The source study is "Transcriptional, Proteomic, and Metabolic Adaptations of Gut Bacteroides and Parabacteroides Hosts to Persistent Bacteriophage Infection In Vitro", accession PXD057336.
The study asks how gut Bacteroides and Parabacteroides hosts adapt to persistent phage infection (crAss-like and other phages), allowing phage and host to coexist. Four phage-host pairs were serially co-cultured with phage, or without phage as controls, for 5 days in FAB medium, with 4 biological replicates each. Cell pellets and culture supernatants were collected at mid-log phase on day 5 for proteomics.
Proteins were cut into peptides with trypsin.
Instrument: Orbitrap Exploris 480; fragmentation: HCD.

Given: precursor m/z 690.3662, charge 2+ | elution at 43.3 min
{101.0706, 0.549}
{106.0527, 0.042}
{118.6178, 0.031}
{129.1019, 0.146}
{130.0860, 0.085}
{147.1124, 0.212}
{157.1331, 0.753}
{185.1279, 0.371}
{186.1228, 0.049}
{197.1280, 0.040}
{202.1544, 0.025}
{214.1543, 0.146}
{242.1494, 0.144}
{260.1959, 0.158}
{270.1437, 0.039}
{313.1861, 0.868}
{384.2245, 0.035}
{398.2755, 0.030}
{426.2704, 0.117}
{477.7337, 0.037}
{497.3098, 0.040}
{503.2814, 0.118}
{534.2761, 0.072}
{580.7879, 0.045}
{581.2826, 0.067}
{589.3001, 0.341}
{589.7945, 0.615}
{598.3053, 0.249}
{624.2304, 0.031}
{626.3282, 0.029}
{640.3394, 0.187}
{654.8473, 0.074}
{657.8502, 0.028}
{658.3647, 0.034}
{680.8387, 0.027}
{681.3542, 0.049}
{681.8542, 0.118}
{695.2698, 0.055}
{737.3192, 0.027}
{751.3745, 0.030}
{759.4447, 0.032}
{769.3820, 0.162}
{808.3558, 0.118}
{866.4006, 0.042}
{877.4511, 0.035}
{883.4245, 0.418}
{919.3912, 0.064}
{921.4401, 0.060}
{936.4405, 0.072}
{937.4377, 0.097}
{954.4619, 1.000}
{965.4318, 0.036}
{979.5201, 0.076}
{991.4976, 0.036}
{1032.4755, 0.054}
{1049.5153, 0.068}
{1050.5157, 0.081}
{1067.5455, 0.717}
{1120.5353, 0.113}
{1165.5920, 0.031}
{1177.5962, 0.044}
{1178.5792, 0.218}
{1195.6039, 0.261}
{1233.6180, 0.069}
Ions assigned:
147.11 → y1+
260.20 → y2+
503.28 → y4+
640.34 → y5+
769.38 → y6+
883.42 → y7+
954.46 → y8+
477.73 → y8++
1067.55 → y9+
534.28 → y9++
1195.60 → y10+
598.31 → y10++
654.85 → y11++
185.13 → b2+
313.19 → b3+
426.27 → b4+
497.31 → b5+
877.45 → b8+
991.50 → b9+
1120.54 → b10+
1233.62 → b11+
129.10 → y1-H2O+
130.09 → y1-NH3+
751.37 → y6-H2O+
866.40 → y7-NH3+
937.44 → y8-NH3+
1050.52 → y9-NH3+
1177.60 → y10-H2O+
1178.58 → y10-NH3+
589.30 → y10-H2O++
589.79 → y10-NH3++
157.13 → a2+
398.28 → a4+
681.35 → precursor-H2O++
681.85 → precursor-NH3++
214.15 → IQ-CO internal
242.15 → IQ internal
101.07 → imm Q
ID: AIQIANEHNELK
Probability: 99%
Elemental formula: C59H98N18O20; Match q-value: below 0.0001; Precursor neutral mass: 1378.718 Da